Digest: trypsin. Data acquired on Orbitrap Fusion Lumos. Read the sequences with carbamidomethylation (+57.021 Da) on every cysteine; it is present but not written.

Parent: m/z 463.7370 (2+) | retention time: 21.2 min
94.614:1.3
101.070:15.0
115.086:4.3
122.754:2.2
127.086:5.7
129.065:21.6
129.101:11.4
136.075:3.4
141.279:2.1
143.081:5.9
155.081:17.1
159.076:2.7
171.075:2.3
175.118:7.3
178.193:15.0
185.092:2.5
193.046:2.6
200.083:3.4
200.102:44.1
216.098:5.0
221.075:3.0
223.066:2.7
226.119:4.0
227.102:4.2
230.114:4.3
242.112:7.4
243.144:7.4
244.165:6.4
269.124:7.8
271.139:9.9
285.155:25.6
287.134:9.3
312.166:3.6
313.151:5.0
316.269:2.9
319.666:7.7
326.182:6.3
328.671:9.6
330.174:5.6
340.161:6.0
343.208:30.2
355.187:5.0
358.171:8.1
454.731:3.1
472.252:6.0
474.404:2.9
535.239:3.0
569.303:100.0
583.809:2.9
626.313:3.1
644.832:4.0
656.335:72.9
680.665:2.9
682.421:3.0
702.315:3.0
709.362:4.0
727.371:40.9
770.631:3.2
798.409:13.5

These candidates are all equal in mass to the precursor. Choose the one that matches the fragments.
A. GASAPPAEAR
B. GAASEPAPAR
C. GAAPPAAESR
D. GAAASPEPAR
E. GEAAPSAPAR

(D)

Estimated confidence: 0.99
Peak identities: 101.070 = a2, 115.086 = int(AA-CO), 129.065 = b2, 143.081 = int(AA), 159.076 = int(AS), 175.118 = y1, 185.092 = int(SP), 200.102 = b3, 227.102 = int(PE), 230.114 = int(AAS), 243.144 = a4, 271.139 = b4, 285.155 = y5++, 319.666 = y6-H2O++, 326.182 = y3-NH3, 328.671 = y6++, 330.174 = a5, 340.161 = b5-H2O, 343.208 = y3, 355.187 = y7-H2O++, 358.171 = b5, 454.731 = precursor-H2O++, 472.252 = y4, 569.303 = y5, 656.335 = y6, 709.362 = y7-H2O, 727.371 = y7, 798.409 = y8